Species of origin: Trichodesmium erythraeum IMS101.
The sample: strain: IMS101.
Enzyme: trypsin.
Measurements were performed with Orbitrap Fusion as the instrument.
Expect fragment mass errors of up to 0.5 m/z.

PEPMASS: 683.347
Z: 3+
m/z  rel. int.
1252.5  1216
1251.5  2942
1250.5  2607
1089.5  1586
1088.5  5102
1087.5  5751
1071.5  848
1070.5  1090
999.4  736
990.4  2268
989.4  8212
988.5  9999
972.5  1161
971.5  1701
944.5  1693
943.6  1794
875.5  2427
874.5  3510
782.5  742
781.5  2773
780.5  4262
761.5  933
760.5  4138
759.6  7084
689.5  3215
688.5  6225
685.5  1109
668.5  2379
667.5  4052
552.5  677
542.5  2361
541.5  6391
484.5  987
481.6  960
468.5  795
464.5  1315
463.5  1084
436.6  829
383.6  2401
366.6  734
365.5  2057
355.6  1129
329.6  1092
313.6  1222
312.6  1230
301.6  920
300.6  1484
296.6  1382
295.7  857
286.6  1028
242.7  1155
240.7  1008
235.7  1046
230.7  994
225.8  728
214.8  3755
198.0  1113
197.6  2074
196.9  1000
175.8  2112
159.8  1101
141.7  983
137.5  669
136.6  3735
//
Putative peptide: QLASVADLYVNDAFGTAHR
Assignment confidence: very strong
Modified residues: none; Share of listed intensity explained: 51%; Bond coverage: 10 of 18; Species: Trichodesmium erythraeum
Fragment matches:
242.7 → y4++
383.6 → y3+
481.6 → b9++
484.5 → y4+
541.5 → y5+
542.5 → y5+ isotope
552.5 → b6-H2O+
667.5 → b7-H2O+
685.5 → b7+
688.5 → y6+
689.5 → y6+ isotope
759.6 → y7+
760.5 → y7+ isotope
780.5 → b8-H2O+
781.5 → b8-H2O+ isotope
874.5 → y8+
875.5 → y8+ isotope
943.6 → b9-H2O+
988.5 → y9+
1087.5 → y10+
1250.5 → y11+